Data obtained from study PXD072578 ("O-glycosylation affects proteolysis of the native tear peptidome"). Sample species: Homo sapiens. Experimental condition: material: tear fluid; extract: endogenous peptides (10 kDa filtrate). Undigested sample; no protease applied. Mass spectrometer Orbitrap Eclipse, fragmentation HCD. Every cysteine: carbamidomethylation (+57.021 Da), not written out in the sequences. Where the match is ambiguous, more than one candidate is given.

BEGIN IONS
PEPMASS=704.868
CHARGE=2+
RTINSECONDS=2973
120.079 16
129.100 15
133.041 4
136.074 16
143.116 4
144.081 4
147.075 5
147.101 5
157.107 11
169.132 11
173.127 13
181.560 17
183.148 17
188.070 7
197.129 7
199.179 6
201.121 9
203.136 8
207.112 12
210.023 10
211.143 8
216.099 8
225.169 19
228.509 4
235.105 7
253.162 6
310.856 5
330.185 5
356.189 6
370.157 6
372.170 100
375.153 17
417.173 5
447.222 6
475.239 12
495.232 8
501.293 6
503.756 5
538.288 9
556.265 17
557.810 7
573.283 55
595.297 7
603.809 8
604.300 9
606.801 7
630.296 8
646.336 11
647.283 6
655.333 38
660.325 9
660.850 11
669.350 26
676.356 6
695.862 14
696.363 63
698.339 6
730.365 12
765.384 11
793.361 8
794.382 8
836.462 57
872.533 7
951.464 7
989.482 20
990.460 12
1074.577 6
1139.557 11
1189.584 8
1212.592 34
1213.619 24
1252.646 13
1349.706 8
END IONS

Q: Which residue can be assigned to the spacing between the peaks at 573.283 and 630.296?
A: The difference is 57.013, which corresponds to glycine (G), residue mass 57.021.

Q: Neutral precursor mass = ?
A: With 1.00728 as the proton mass, (m/z − 1.00728) × 2 = 1407.721 Da.

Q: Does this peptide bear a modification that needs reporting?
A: The answer is no.

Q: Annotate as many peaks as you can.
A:
| m/z | ion |
|---|---|
| 203.136 | y2+ |
| 836.462 | y8+ |
| 1139.557 | y11+ |
| 1252.646 | y12+ |
| 573.283 | b5+ |
| 630.296 | b6+ |
| 793.361 | b7+ |
| 475.239 | b8++ |
| 503.756 | b9++ |
| 603.809 | b11++ |
| 253.162 | b2-NH3+ |
| 556.265 | b5-NH3+ |
| 495.232 | b9-NH3++ |
| 1189.584 | b11-NH3+ |
| 595.297 | b11-NH3++ |
| 695.862 | parent-H2O++ |
| 696.363 | parent-NH3++ |
| 136.074 | imm. Y |

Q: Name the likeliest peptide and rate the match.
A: RLGMDGYRGISLA
Match probability: 99%